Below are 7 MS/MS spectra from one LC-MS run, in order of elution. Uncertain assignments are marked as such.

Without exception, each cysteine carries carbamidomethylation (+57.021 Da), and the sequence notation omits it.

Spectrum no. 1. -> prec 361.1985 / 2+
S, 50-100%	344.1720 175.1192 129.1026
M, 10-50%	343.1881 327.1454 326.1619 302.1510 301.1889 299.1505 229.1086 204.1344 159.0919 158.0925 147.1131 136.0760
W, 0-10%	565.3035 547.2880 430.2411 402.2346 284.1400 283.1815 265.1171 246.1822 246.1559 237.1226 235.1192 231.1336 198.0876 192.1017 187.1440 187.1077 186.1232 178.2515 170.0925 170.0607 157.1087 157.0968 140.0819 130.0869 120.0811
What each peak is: y1 at 147.11 | y2 at 204.13 | y3 at 301.19 | y4 at 402.23 | y5 at 565.30 | b2 at 157.10 | y1-NH3 at 130.09 | y2-H2O at 186.12 | y2-NH3 at 187.11 | y5-H2O at 547.29 | b3-H2O at 302.15 | a2 at 129.10 | imm. Y at 136.08
Sequence: GVYTPGK, fairly confident, 90%

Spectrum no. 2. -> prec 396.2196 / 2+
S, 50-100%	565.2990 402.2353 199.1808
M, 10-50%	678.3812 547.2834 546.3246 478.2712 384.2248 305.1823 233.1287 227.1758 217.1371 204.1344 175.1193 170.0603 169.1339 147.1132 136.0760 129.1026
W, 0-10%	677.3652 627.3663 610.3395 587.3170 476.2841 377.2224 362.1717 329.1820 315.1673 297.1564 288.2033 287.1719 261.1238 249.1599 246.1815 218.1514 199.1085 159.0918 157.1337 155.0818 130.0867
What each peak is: y1 at 147.11 | y2 at 246.18 | y3 at 377.22 | y4 at 478.27 | y1-H2O at 129.10 | y1-NH3 at 130.09 | y5-H2O++ at 287.17
Sequence: EALTMVK, fairly confident, 85%

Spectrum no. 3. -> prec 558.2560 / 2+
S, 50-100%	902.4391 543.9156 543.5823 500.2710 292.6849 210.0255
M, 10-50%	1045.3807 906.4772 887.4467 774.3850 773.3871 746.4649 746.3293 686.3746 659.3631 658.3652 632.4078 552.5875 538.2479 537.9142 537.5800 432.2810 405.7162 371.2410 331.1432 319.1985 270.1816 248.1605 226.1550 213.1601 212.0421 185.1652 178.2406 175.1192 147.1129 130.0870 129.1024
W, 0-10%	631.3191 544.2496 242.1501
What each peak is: none
Sequence: no confident match

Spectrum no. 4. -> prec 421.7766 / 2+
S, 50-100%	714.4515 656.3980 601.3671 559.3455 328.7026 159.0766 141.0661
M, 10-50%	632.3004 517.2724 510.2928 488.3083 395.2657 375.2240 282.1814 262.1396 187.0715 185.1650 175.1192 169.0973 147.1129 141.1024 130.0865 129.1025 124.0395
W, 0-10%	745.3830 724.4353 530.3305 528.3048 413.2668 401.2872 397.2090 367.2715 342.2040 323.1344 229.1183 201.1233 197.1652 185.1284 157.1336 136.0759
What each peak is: y1 at 175.12 | y3 at 401.29 | y4 at 530.33 | y5 at 601.37 | y6 at 714.45 | parent-NH3++ at 413.27
Sequence: KLAELLR, fairly confident, 90%

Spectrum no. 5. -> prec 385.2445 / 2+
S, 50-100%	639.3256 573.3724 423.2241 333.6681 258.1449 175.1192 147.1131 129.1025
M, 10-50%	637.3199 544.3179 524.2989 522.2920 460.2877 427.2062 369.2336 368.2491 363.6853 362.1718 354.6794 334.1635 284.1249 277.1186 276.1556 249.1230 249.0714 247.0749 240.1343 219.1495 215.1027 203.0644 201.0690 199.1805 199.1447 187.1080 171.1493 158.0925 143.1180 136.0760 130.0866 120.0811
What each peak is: none
Sequence: unidentified

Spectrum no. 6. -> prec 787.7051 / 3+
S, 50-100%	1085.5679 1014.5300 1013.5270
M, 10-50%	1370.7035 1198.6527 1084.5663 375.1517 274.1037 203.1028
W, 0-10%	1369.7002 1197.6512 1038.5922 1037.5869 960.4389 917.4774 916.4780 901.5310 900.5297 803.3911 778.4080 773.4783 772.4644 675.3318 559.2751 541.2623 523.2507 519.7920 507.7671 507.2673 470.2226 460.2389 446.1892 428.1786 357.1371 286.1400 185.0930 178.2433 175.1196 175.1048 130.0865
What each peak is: none
Sequence: no confident match
Some peaks fit a peptide that may have been co-isolated: TTGDIAPLQEEIER (2+, m/z 786.40): y1 at 175.12 | b2 at 203.10 | b4 at 375.15 | b6 at 559.28 | y5 at 675.33 | y6 at 803.39 | y7 at 916.48 | y8 at 1013.53 | y9 at 1084.57 | y10 at 1197.65 | y12 at 1369.70

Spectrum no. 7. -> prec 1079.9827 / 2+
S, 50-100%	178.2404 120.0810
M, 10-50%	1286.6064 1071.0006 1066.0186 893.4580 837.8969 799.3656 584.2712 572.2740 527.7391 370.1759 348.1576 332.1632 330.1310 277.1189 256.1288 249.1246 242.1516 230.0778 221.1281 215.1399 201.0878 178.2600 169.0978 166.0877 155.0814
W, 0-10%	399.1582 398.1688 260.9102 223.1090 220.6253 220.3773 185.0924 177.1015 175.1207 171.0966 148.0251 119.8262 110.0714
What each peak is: none
Sequence: unidentified

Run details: The sample was taken from Moorella thermoacetica ATCC 39073. Proteomics of the Moorella thermoacetica-CdS photosynthetic biohybrid system, aiming to clarify electron transport, CO2 fixation and energy production. The sample: strain: ATCC 39073. Protease for the digest: trypsin. Fragmentation: HCD; instrument: Orbitrap Fusion Lumos.